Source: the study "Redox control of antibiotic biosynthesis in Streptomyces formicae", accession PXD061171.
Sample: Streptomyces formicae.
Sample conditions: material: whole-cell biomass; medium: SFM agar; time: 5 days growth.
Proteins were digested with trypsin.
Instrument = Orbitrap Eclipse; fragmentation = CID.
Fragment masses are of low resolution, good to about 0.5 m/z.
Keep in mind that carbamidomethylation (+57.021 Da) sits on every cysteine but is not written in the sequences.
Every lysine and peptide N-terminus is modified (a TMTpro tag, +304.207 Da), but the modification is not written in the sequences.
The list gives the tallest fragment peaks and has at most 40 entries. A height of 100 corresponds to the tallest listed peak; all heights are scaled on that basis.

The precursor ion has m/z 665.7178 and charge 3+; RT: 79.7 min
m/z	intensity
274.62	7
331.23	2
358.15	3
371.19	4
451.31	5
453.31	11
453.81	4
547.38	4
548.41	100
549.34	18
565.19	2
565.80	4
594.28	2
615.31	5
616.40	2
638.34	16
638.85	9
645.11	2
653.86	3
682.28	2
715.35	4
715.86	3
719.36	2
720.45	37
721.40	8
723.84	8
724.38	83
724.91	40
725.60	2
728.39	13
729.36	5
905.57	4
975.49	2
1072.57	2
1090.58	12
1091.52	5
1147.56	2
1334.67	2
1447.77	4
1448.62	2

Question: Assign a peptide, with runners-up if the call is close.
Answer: NTSLPGTDPFLPK
Confidence in the match: very strong, 99%
Competing matches: nothing close

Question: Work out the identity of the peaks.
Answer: 274.62 y2^2; 331.23 y3^2; 451.31 y1; 453.31 y5^2; 548.41 y2; 549.34 y2+i; 638.34 y9^2; 715.35 b11-H2O^2; 720.45 b4; 721.40 b4+i; 724.38 b11^2; 905.57 y5; 975.49 b7; 1072.57 b8-H2O; 1090.58 b8; 1091.52 b8+i; 1334.67 b10; 1447.77 b11; 1448.62 b11+i

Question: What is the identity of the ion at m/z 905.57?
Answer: Peak at m/z 905.57, assigned y5: the last 5 residues (PFLPK), charge 1+.

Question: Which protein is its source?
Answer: D-alanyl-D-alanine carboxypeptidase (KY5_2683c, A0A291Q7J8), residues 231 to 243.

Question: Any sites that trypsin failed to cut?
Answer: No missed cleavages.

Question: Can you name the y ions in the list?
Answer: y1, y2, y3, y5 and y9.